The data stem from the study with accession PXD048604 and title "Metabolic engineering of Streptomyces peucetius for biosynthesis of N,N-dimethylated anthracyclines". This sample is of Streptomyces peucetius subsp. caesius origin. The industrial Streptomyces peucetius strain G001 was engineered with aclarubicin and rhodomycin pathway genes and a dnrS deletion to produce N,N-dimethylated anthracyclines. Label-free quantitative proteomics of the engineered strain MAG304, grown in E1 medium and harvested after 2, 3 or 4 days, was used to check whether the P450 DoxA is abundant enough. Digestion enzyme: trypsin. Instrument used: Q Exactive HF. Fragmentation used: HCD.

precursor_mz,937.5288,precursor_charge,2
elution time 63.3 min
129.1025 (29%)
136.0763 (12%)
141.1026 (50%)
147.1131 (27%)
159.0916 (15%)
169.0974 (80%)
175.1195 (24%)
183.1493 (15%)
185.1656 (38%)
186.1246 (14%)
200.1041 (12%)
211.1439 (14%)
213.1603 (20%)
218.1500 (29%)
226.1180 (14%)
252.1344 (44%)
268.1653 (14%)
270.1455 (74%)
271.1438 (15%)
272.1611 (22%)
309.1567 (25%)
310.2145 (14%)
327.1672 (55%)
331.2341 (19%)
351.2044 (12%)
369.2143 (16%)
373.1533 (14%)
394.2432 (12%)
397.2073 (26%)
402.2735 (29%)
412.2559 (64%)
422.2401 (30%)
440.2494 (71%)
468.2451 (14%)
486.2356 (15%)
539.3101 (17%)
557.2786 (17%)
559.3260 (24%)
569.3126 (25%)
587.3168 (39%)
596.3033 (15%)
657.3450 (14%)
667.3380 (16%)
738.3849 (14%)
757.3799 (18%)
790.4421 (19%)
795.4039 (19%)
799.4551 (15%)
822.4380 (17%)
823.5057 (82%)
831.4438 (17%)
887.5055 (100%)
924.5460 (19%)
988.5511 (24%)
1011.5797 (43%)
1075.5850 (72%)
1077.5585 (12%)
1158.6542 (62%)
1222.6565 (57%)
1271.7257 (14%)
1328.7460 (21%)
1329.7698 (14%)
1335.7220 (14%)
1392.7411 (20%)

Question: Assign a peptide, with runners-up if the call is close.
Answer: {"VLPATGLFSTPGM(+15.99)ALALAK": "99%"}

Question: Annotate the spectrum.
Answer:
| m/z | ion |
|---|---|
| 129.1025 | y1-H2O |
| 147.1131 | y1 |
| 185.1656 | a2 |
| 213.1603 | b2 |
| 218.1500 | y2 |
| 252.1344 | internal PAT-H2O |
| 270.1455 | internal PAT |
| 272.1611 | internal TGL |
| 310.2145 | b3 |
| 327.1672 | internal PATG |
| 331.2341 | y3 |
| 373.1533 | internal PGM(+15.99)A |
| 402.2735 | y4 |
| 440.2494 | internal PATGL |
| 486.2356 | internal PGM(+15.99)AL |
| 539.3101 | b6 |
| 557.2786 | internal PGM(+15.99)ALA |
| 587.3168 | internal PATGLF |
| 790.4421 | y8 |
| 799.4551 | y17-CH4SO++ |
| 822.4380 | y17-H2O++ |
| 823.5057 | y9-CH4SO |
| 831.4438 | y17++ |
| 887.5055 | y9 |
| 988.5511 | y10 |
| 1011.5797 | y11-CH4SO |
| 1075.5850 | y11 |
| 1158.6542 | y12-CH4SO |
| 1222.6565 | y12 |
| 1335.7220 | y13 |
| 1392.7411 | y14 |

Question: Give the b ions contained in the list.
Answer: b2, b3 and b6.

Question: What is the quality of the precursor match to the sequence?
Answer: The calculated value is m/z 937.5264, and the resulting error is +2.5 ppm.

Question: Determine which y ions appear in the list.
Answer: y1, y2, y3, y4, y8, y9, y10, y11, y12, y13, y14 and y17.